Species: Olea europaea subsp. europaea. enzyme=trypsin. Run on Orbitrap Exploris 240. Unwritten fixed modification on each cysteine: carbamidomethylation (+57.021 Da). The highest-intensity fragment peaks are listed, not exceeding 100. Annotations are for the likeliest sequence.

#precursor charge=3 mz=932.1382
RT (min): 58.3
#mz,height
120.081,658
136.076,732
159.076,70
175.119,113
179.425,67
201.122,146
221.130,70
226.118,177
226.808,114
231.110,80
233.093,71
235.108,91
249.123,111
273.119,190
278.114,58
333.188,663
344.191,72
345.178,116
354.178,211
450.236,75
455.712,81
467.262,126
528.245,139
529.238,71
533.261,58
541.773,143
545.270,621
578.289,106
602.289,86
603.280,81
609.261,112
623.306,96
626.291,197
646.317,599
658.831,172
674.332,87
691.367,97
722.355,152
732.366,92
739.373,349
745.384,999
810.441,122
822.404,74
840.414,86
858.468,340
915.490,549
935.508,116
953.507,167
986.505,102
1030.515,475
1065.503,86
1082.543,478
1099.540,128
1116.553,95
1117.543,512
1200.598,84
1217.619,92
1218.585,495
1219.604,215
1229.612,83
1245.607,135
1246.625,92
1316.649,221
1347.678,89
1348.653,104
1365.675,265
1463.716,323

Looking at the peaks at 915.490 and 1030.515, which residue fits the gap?
The spacing comes out at 115.025. That corresponds to aspartate (D), residue mass 115.027.

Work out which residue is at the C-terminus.
Arginine, symbol R.

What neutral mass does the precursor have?
A neutral mass of 2793.393 Da follows from (m/z − 1.00728) × 3.

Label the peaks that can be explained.
y1 +R 175.12; y3 +GT 333.19; y5 +PD 545.27; y6 +T 646.32; y7 +V 745.38; y8 +I 858.47; y9 +G 915.49; y10 +D 1030.52; y11 +S 1117.54; y12 +T 1218.59; y13 +F 1365.68; b2 +TG 159.08; b3 +N 273.12; b6 +PQQ 626.29; b7 +I 739.37; b8 +T 840.41; b9 +L 953.51; b10 +E 1082.54; b11 +Y 1245.61; b12 +A 1316.65; y5-NH3 528.25; y11-H2O 1099.54; y13-H2O++ 674.33; b6-NH3 609.26; b7-NH3 722.36; b8-H2O 822.40; a11 1217.62; VT internal 201.12; FT-CO internal 221.13; PQ internal 226.12; YA internal 235.11; FT internal 249.12; PQQ internal 354.18; PQQI internal 467.26; imm(F) 120.08; imm(Y) 136.08

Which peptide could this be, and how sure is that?
TGNPQQITLEYALFTSDGIVTPDGTR
Posterior probability: 99%

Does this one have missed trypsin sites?
Count: 0.

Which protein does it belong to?
Glucan endo-1,3-beta-glucosidase, acidic-like (OLEA9_A106246, A0A8S0UQC7), residues 212 to 237.

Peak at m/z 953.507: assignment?
The signal at m/z 953.507 corresponds to b9, namely the first 9 residues (TGNPQQITL), charge 1+.